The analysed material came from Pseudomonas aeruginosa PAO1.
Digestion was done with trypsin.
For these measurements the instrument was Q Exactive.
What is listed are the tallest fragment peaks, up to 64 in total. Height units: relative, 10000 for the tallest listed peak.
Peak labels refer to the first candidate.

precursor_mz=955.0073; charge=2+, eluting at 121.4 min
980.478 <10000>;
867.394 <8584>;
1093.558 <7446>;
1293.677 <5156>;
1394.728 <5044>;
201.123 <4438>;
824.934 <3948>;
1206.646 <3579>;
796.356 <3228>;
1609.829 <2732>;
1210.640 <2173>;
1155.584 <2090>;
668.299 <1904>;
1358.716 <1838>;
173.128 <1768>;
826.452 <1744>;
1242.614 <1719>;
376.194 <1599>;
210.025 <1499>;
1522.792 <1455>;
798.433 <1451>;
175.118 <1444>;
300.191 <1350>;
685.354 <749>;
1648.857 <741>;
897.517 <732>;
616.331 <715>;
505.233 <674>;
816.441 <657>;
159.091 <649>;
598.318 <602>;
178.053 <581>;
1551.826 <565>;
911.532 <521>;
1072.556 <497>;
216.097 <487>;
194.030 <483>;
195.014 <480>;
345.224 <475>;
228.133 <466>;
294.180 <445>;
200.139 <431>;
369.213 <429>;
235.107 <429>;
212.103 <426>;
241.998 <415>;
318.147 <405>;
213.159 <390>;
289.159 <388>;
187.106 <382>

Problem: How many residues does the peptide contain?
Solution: 18 residues in total.

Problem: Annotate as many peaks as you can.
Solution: 175.118 is y1, 289.159 is y3, 376.194 is y4, 505.233 is y5, 668.299 is y6, 796.356 is y7, 867.394 is y8, 980.478 is y9, 1093.558 is y10, 1206.646 is y11, 1293.677 is y12, 1394.728 is y13, 1522.792 is y14, 1609.829 is y15, 201.123 is b2, 300.191 is b3, 616.331 is b6, 816.441 is b8, 369.213 is b4-H2O, 598.318 is b6-H2O, 685.354 is b7-H2O, 798.433 is b8-H2O, 173.128 is a2, 187.106 is internal-VS, 213.159 is internal-LV, 216.097 is internal-SQ

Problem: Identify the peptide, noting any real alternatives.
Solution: SLVSQTSLIIAQYESGGR
Estimated confidence: 99%

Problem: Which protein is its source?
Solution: Probable transcriptional regulator (PA1520, Q9I3J3), residues 168 to 185.

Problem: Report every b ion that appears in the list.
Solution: b2, b3, b6 and b8.

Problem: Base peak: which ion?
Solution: The peak at m/z 980.478 comes from y9, that is, the last 9 residues (IAQYESGGR), charge 1+.